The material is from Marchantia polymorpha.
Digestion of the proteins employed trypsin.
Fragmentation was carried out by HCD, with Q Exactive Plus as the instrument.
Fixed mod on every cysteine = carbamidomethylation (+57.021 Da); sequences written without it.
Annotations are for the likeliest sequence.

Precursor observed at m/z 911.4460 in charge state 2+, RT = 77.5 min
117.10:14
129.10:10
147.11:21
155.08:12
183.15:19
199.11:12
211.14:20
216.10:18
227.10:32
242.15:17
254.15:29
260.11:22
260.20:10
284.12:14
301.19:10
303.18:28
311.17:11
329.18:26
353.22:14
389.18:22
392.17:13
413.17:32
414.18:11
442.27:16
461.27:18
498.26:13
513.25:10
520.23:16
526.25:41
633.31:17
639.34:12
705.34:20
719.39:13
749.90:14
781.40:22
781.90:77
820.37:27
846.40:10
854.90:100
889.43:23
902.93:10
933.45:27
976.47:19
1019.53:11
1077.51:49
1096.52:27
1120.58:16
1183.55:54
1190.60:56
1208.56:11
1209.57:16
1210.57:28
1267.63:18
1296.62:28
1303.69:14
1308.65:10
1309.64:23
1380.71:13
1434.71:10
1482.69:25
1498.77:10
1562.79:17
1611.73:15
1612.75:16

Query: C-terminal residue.
That is lysine (K).

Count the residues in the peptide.
It contains 16 residues.

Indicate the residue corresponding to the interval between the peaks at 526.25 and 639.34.
Taking the difference yields 113.09, in agreement with leucine or isoleucine (L/I), residue mass 113.08.

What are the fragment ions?
129.10 is y1-H2O | 147.11 is y1 | 183.15 is a2 | 211.14 is b2 | 260.20 is y2 | 284.12 is internal PEG | 413.17 is internal PEGE | 461.27 is y4 | 498.26 is a5 | 526.25 is b5 | 639.34 is b6 | 705.34 is y6 | 820.37 is y7 | 846.40 is y15-NH3++ | 854.90 is y15++ | 889.43 is b8 | 902.93 is precursor-NH3++ | 933.45 is y8 | 1096.52 is y9 | 1183.55 is y10 | 1296.62 is y11 | 1482.69 is y13 | 1611.73 is y14

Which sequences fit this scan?
IPEGELSYIDEDNSLK - 0.99
Likely also present: NTLLIM[+15.9949]TSNVGSSVIEK [z=2] - 216.10 is b2 | 329.18 is b3 | 442.27 is b4 | 719.39 is y7 | 1019.53 is y10 | 1120.58 is y11 | 1380.71 is y13